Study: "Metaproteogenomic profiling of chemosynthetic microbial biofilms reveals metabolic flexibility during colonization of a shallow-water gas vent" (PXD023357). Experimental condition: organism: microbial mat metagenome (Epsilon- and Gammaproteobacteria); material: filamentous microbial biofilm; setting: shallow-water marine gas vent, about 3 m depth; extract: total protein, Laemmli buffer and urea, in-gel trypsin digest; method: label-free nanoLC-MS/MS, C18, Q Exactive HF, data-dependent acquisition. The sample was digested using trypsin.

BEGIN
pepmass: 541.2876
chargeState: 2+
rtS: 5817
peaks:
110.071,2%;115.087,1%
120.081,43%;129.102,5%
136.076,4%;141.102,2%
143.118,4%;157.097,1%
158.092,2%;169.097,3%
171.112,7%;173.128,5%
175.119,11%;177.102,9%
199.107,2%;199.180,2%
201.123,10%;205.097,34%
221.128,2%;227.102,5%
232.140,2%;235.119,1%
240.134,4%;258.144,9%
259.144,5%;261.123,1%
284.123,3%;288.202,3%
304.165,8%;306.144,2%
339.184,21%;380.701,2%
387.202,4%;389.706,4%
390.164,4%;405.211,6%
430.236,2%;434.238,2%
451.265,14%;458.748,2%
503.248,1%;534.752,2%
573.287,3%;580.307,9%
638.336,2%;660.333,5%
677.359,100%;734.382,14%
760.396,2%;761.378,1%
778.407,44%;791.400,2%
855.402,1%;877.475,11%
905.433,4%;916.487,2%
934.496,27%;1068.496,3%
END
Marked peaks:
| m/z | ion |
|---|---|
| 175.119 | y1+ +R |
| 288.202 | y2+ +L |
| 451.265 | y3+ +Y |
| 580.307 | y4+ +E |
| 677.359 | y5+ +P |
| 339.184 | y5++ |
| 778.407 | y6+ +T |
| 389.706 | y6++ |
| 877.475 | y7+ +V |
| 934.496 | y8+ +G |
| 205.097 | b2+ +FG |
| 304.165 | b3+ +V |
| 405.211 | b4+ +T |
| 158.092 | y1-NH3+ |
| 434.238 | y3-NH3+ |
| 660.333 | y5-NH3+ |
| 760.396 | y6-H2O+ |
| 761.378 | y6-NH3+ |
| 380.701 | y6-H2O++ |
| 430.236 | y7-H2O++ |
| 916.487 | y8-H2O+ |
| 458.748 | y8-H2O++ |
| 387.202 | b4-H2O+ |
| 177.102 | a2+ |
| 129.102 | int. GV-CO |
| 157.097 | int. GV |
| 171.112 | int. TP-CO |
| 173.128 | int. VT-CO |
| 199.107 | int. TP |
| 201.123 | int. VT |
| 227.102 | int. PE |
| 240.134 | int. GVT-H2O |
| 258.144 | int. GVT |
| 390.164 | int. PEY |
| 503.248 | int. PEYL |
| 120.081 | Imm-F |
| 136.076 | Imm-Y |
Best match: FGVTPEYLR
Est. probability: 99%
PTMs: none
Molecular formula: C51H76N12O14
Calculated monoisotopic mass: 1080.5604 Da
Mass error: +0.2 ppm
Intensity explained: 88%
Cleavages seen: 8 of 8
Observed mass: 1080.561 Da